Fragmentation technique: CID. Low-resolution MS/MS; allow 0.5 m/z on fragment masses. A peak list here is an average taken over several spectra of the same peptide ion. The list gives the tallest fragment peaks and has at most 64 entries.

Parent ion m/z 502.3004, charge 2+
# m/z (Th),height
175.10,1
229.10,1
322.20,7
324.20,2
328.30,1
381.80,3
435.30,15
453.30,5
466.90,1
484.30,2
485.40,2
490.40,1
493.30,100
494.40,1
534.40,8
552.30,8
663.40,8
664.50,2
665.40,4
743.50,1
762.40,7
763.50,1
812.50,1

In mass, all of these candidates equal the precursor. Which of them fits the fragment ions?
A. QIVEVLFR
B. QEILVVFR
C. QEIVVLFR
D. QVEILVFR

The answer is A. The b and y ion matches total 7 for A, 3 for B, 4 for C and 4 for D.

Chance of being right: 99%
Fragment assignments: 175.10 is y1, 322.20 is y2, 435.30 is y3, 534.40 is y4, 663.40 is y5, 762.40 is y6, 381.80 is y6++, 324.20 is b3-NH3, 453.30 is b4-NH3, 552.30 is b5-NH3, 665.40 is b6-NH3, 812.50 is b7-NH3, 493.30 is precursor-H2O++, 763.50 is y6 M+1